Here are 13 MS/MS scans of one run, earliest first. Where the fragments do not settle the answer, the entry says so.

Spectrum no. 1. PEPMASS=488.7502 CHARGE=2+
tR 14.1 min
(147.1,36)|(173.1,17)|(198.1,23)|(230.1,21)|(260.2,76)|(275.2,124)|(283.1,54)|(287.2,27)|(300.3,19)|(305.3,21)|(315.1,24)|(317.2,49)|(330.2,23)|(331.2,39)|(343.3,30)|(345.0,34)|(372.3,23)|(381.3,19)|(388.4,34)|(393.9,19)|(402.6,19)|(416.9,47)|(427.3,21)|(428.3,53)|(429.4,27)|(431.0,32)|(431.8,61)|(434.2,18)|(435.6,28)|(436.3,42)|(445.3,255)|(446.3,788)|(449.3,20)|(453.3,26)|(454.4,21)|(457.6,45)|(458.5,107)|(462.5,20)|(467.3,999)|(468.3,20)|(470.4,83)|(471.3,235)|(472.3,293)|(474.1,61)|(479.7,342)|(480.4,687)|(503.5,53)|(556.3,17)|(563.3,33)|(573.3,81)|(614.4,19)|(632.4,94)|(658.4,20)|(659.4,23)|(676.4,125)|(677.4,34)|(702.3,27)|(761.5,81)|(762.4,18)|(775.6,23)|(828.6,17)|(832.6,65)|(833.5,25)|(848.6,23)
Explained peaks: y1 = 147.1; b2-H2O = 198.1; y2 = 275.2; a3 = 317.2; precursor-H2O++ = 479.7; y4 = 503.5; b5 = 573.3; y5 = 632.4; b6 = 702.3; y6 = 761.5; y6 isotope = 762.4; y7 = 832.6; y7 isotope = 833.5
Sequences that fit:
1. [+43.0058]-TAEEVEKK, probability 0.90
Calculated monoisotopic mass: 975.4873 Da | Matched intensity: 17% | Bond coverage: 7 of 7 | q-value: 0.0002 | Protein's organism: Bacillus subtilis

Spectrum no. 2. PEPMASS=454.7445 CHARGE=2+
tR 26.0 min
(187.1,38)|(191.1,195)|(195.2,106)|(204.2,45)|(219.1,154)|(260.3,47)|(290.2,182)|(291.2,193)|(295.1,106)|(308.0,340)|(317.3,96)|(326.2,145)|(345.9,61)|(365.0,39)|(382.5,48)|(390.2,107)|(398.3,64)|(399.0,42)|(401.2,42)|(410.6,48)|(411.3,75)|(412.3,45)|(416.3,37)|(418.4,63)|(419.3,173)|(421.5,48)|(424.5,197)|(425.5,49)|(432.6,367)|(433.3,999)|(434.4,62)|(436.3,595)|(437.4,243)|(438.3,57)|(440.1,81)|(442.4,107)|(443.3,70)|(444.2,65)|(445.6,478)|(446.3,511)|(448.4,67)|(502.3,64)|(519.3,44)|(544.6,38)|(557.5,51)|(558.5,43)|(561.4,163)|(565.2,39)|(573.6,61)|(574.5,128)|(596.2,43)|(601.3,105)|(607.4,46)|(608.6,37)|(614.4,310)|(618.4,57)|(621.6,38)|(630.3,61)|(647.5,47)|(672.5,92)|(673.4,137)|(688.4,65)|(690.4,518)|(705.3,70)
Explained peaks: a2 = 191.1; y2 = 204.2; b2 = 219.1; y3 = 291.2; y4 = 390.2; y7++ = 419.3; precursor-H2O++ = 445.6; b4-NH3 = 502.3; b4 = 519.3; y5 = 561.4; b5-NH3 = 601.3; b5 = 618.4; y6-NH3 = 673.4; b6-NH3 = 688.4; y6 = 690.4; b6 = 705.3
Sequences that fit:
1. AFEK[+43.0058]VSGK, probability 0.90
Calculated monoisotopic mass: 907.4763 Da | Matched intensity: 29% | Bond coverage: 6 of 7 | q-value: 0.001 | Protein's organism: Bacillus subtilis

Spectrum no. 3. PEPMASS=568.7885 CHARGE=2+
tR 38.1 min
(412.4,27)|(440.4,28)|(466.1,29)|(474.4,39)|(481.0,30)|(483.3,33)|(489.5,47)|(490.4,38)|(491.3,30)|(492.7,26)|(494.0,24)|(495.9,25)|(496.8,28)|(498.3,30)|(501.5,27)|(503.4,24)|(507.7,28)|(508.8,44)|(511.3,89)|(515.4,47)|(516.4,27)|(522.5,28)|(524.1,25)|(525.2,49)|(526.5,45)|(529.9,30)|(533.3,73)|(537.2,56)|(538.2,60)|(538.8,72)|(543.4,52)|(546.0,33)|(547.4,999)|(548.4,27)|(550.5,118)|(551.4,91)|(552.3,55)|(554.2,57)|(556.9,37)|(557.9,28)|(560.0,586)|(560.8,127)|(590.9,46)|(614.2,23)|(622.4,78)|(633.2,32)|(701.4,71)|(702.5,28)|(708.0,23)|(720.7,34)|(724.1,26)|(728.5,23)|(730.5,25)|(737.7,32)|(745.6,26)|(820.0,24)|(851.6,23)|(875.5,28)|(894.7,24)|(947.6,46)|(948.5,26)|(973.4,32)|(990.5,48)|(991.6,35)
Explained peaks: b4-NH3 = 498.3; precursor-H2O++ = 560.0; precursor-NH3++ = 560.8; y5 = 622.4; b6 = 728.5; b7 = 875.5; b8 = 990.5; b8 isotope = 991.6
Sequences that fit:
1. [+43.0058]-DKLDRGFDK, probability 0.60
2. DK[+43.0058]LDRGFDK, probability 0.20
These differ only in where the modification sits.

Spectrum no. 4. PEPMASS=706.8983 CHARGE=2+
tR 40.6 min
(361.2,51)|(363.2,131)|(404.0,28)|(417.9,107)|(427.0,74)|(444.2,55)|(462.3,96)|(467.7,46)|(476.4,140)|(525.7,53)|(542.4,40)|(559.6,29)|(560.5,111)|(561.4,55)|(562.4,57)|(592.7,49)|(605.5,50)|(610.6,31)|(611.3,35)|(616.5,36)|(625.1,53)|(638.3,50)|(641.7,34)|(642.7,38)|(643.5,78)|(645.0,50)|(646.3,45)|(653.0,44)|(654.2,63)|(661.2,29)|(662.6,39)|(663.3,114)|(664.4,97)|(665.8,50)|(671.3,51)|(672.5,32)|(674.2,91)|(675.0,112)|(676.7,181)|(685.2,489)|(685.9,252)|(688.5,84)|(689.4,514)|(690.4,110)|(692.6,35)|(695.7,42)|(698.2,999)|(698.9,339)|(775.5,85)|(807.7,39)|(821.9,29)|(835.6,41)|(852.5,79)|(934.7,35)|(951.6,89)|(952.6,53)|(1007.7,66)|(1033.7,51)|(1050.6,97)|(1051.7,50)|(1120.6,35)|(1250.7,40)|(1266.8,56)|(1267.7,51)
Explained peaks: y3 = 363.2; b7-H2O++ = 417.9; y4-H2O = 444.2; y4 = 462.3; b8++ = 476.4; b10-H2O++ = 560.5; b5 = 638.3; precursor-H2O++ = 698.2; precursor-NH3++ = 698.9; y7 = 775.5; b7 = 852.5; b8 = 951.6; b8 isotope = 952.6; y9-H2O = 1007.7; b9-NH3 = 1033.7; b9 = 1050.6; b9 isotope = 1051.7; b10-NH3 = 1120.6; b11 = 1266.8; b11 isotope = 1267.7
Sequences that fit:
1. [+43.0058]-RTSHITIVVSEK, probability 0.50

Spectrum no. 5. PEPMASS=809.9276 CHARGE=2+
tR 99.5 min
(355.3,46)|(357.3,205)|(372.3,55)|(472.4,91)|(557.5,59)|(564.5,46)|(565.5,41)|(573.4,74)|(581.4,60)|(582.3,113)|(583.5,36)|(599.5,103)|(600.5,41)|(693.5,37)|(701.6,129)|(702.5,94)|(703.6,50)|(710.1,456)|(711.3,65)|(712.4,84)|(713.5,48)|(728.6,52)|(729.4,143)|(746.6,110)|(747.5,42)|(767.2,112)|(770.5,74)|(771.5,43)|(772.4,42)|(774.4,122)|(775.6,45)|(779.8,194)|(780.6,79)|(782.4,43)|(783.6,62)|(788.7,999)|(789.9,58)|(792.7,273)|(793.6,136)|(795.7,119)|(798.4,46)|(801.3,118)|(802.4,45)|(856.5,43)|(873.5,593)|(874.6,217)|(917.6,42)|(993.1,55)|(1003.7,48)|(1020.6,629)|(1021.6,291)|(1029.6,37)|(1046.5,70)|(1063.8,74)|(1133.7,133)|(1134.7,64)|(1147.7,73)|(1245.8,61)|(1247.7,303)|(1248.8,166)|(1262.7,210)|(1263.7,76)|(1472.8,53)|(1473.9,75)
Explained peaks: b3-NH3 = 355.3; y3 = 357.3; b3 = 372.3; y4 = 472.4; y5 = 573.4; b5-H2O = 581.4; b5-NH3 = 582.3; b5-NH3 isotope = 583.5; b5 = 599.5; b5 isotope = 600.5; y6 = 702.5; y6 isotope = 703.6; y12++ = 710.1; b6-NH3 = 729.4; b6 = 746.6; b6 isotope = 747.5; y7-H2O = 798.4; precursor-H2O++ = 801.3; y8-NH3 = 856.5; y8 = 873.5; y8 isotope = 874.6; b8 = 917.6; y9 = 1020.6; y9 isotope = 1021.6; b9-NH3 = 1029.6; b9 = 1046.5; y10 = 1133.7; y10 isotope = 1134.7; b10 = 1147.7; b11-NH3 = 1245.8; y11 = 1247.7; y11 isotope = 1248.8; b11 = 1262.7; b11 isotope = 1263.7; b13 = 1472.8
Sequences that fit:
1. SLK[+43.0058]NLFGNETDPIK, probability 0.90
Calculated monoisotopic mass: 1617.8362 Da | Matched intensity: 60% | Bond coverage: 10 of 13 | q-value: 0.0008 | Protein's organism: Bacillus subtilis

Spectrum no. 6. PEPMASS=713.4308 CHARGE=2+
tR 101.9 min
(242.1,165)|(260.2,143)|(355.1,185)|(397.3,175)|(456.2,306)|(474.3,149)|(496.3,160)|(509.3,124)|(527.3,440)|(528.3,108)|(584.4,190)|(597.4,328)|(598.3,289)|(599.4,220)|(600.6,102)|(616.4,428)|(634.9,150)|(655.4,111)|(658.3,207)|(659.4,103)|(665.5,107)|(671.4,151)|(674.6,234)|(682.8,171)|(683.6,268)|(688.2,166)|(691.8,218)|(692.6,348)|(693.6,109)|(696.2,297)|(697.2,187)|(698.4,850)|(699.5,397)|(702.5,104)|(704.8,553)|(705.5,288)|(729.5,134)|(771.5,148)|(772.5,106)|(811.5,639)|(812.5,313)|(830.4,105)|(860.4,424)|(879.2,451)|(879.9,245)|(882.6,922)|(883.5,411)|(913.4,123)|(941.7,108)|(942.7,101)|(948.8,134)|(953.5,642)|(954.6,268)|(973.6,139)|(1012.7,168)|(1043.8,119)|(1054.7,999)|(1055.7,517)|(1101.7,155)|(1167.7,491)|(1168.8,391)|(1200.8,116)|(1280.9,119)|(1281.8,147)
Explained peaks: none
Sequences that fit: unidentified

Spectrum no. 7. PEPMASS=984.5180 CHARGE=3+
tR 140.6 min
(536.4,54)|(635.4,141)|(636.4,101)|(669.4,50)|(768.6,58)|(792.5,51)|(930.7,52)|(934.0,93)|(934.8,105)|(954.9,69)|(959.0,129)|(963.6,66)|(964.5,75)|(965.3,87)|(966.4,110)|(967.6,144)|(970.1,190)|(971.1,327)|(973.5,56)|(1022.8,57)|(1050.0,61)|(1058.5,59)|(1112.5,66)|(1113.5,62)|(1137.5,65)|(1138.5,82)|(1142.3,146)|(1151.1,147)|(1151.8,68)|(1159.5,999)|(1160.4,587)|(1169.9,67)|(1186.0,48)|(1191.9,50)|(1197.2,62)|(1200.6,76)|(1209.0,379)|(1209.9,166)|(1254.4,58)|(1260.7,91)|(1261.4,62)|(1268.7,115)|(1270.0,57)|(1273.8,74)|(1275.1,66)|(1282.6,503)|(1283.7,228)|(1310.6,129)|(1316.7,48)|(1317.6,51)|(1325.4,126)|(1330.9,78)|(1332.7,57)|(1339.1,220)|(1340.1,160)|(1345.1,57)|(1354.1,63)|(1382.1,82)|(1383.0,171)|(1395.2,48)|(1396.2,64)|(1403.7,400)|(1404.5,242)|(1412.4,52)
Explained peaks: none
Sequences that fit: not identified

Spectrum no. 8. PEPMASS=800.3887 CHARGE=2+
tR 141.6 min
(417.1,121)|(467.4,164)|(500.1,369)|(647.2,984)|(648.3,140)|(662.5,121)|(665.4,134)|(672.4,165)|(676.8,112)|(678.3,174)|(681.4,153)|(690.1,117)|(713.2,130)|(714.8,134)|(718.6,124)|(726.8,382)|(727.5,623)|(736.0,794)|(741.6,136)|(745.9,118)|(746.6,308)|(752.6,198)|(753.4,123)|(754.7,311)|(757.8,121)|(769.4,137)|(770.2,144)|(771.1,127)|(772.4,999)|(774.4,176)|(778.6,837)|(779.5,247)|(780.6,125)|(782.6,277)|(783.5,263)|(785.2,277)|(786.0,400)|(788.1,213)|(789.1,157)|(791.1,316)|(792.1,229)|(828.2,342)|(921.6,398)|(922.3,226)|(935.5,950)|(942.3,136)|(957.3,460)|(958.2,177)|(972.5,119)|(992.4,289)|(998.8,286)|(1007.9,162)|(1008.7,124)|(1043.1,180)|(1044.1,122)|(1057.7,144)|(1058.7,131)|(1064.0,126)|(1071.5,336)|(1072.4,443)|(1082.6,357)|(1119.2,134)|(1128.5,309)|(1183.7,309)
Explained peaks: b3 = 417.1; b5 = 665.4; y7 = 772.4; precursor-H2O++ = 791.1; b6 = 828.2; y8 = 935.5; y9 = 1082.6; y10 = 1183.7
Sequences that fit:
1. [+43.0058]-MEITFYPLTDAQK, probability 0.30

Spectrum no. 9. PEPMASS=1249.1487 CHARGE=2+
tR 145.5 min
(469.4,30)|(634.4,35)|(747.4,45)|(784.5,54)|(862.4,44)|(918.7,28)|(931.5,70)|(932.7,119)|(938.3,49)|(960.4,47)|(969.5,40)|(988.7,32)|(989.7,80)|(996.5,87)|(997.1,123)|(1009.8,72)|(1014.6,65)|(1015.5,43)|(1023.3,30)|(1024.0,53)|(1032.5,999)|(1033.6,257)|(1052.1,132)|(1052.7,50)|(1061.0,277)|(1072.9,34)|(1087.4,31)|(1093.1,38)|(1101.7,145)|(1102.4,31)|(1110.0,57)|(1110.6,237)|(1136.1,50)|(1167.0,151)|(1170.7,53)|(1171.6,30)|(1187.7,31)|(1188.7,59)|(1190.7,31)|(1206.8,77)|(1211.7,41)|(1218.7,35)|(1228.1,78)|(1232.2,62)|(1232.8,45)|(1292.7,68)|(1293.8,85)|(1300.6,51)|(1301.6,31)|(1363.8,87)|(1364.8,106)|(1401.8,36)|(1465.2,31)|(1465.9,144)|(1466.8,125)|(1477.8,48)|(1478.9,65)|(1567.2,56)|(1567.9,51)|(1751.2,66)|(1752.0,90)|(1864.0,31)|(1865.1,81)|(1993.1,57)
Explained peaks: a4 = 469.4; y6 = 634.4; y7 = 747.4; b7 = 784.5; b8 = 931.5; b16++ = 932.7; b17++ = 996.5; b9-H2O = 1014.6; b9 = 1032.5; b9 isotope = 1033.6; b19++ = 1061.0; a10 = 1101.7; b21++ = 1167.0; y11-H2O = 1187.7; y11-NH3 = 1188.7; b11 = 1292.7; b12 = 1363.8; y13 = 1465.9; y13 isotope = 1466.8; b13 = 1477.8; b16 = 1864.0
Sequences that fit:
1. [+57.0215]-AVIRTGEFTPYANC[+57.0215]ILQAGVLF, probability 0.60

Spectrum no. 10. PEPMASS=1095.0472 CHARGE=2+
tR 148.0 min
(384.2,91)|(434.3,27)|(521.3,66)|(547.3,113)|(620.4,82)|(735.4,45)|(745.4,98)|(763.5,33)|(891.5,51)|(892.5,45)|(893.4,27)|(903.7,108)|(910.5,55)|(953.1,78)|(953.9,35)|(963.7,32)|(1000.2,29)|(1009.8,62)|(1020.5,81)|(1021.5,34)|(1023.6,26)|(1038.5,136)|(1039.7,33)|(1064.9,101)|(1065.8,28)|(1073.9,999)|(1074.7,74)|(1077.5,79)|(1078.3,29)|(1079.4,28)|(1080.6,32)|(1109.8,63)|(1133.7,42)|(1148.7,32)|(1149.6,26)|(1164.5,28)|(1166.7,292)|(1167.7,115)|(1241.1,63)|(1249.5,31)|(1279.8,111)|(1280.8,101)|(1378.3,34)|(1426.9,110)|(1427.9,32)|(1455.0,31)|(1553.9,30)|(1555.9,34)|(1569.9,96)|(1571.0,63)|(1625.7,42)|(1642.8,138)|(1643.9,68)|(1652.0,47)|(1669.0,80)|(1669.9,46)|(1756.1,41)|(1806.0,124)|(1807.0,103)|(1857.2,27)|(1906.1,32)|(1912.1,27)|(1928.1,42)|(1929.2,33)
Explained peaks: b4 = 384.2; y4 = 434.3; y5 = 521.3; b5 = 547.3; y6 = 620.4; b7-H2O = 745.4; b7 = 763.5; y8 = 891.5; y16++ = 903.7; b8 = 910.5; y17++ = 953.1; y18++ = 1009.8; y9-H2O = 1020.5; b9 = 1023.6; y9 = 1038.5; y9 isotope = 1039.7; b10 = 1080.6; y10 = 1109.8; b11-H2O = 1133.7; y11-H2O = 1148.7; y11 = 1166.7; y11 isotope = 1167.7; y12 = 1279.8; y13 = 1426.9; y13 isotope = 1427.9; b13 = 1455.0; y14 = 1555.9; b14 = 1569.9; b14 isotope = 1571.0; y15-NH3 = 1625.7; y15 = 1642.8; y15 isotope = 1643.9; b15-NH3 = 1652.0; b15 = 1669.0; b15 isotope = 1669.9; b16 = 1756.1; y16 = 1806.0; y16 isotope = 1807.0; b18 = 1928.1; b18 isotope = 1929.2
Sequences that fit:
1. [+43.0058]-GAIVYSEFIGAFRDVSTADK, probability 0.75

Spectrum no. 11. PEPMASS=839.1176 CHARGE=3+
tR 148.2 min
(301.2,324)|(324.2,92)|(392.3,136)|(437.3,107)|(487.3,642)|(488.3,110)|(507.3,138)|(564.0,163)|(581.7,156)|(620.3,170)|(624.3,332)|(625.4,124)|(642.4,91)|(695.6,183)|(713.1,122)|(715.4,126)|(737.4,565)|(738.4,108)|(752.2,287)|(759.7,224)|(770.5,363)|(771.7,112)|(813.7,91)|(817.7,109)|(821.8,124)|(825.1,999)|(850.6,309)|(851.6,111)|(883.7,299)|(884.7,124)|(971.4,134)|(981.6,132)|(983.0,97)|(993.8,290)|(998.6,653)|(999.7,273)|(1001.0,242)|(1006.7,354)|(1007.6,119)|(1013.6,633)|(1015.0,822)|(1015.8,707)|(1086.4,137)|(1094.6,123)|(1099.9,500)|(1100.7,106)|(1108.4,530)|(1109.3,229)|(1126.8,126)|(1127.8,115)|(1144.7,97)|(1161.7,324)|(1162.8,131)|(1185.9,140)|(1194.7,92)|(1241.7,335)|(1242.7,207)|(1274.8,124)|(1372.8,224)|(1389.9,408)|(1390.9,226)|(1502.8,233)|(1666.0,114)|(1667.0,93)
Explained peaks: y3 = 301.2; y4 = 487.3; y4 isotope = 488.3; y9++ = 564.0; b9++ = 581.7; y5 = 624.3; b5 = 642.4; b11++ = 695.6; y17+++ = 715.4; y6 = 737.4; y6 isotope = 738.4; b12++ = 752.2; y12++ = 759.7; b6 = 770.5; b6 isotope = 771.7; y7 = 850.6; y7 isotope = 851.6; b8 = 998.6; b8 isotope = 999.7; y8 = 1013.6; b16++ = 1015.0; b17++ = 1108.4; b9-NH3 = 1144.7; b9 = 1161.7; b9 isotope = 1162.8; y10 = 1241.7; y10 isotope = 1242.7; b10 = 1274.8; b11 = 1389.9; b11 isotope = 1390.9; b12 = 1502.8; b13 = 1666.0; b13 isotope = 1667.0
Sequences that fit:
1. [+43.0058]-SLERLQLDYLDLYLIHWPGK, probability 0.75

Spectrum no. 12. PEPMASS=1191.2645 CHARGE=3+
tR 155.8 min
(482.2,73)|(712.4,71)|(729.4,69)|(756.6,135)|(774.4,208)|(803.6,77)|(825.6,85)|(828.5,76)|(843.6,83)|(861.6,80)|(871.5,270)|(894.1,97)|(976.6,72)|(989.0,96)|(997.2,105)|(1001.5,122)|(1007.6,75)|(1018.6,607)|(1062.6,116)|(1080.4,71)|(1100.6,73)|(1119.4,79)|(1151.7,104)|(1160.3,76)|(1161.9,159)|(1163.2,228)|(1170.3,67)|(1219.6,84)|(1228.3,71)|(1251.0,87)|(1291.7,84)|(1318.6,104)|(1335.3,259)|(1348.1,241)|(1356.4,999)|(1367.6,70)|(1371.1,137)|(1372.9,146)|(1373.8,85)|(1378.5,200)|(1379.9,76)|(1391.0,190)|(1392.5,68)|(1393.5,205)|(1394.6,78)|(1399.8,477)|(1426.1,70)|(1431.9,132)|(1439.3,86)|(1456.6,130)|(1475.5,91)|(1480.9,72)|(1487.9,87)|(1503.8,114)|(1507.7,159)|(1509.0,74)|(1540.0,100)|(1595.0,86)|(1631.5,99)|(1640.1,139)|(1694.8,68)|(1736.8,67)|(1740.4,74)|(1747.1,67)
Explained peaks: b6-H2O = 756.6; b6 = 774.4; b7-H2O = 843.6; b7 = 861.6; y7 = 871.5; y18++ or y8-NH3 = 1001.5; y8 = 1018.6; b24++ = 1228.3; y24++ = 1251.0; y11 = 1318.6; y26++ = 1356.4; b13 = 1372.9; b13 isotope = 1373.8; b27++ = 1379.9; y27++ = 1399.8; y12 = 1431.9; y28++ = 1456.6; b29-H2O++ = 1487.9; y29-H2O++ = 1503.8; b31++ = 1640.1
Sequences that fit:
1. LFWTLLSPNGGGEPTGALAEEINSVFGSFDK[+43.0058]FK, probability 0.30

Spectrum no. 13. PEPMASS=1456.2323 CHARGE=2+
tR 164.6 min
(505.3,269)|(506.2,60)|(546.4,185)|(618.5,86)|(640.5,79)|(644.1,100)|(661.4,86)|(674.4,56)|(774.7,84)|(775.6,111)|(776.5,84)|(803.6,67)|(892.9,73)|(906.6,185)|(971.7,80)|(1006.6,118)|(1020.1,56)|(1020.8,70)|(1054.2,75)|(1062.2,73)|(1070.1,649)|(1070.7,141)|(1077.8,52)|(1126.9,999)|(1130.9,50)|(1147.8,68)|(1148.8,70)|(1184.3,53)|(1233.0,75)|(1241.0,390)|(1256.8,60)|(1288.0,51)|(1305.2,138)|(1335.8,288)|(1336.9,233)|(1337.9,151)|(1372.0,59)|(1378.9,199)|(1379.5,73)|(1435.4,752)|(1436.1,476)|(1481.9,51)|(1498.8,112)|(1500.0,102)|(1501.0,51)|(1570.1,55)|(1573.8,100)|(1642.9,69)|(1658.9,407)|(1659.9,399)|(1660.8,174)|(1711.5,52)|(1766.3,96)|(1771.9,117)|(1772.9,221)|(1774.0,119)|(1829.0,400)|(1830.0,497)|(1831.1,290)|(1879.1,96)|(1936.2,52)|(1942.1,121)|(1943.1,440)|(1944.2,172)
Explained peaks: b4 = 546.4; b5 = 661.4; y6 = 674.4; b6 = 774.7; y7 = 775.6; y8 = 906.6; y17++ = 971.7; y10 = 1147.8; y12 = 1335.8; y12 isotope = 1336.9; y13-NH3 = 1481.9; y13 = 1498.8; y13 isotope = 1500.0; y14 = 1658.9; y14 isotope = 1659.9; y15 = 1771.9; y16 = 1829.0; y16 isotope = 1830.0; y17 = 1942.1
Sequences that fit:
1. [+43.0058]-IFELDIPVLGIC[+57.0215]YGMQLMTHYLGGK, probability 0.75

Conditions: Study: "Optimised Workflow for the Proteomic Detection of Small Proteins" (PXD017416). The sample material stems from Bacillus subtilis subsp. subtilis str. 168. Experimental condition: strain: 168 trp+; material: cells; extract: Lys-C digest; method: LTQ Orbitrap Elite, CID. Fragment ions were generated by CID. Fragment tolerance: 0.5 m/z.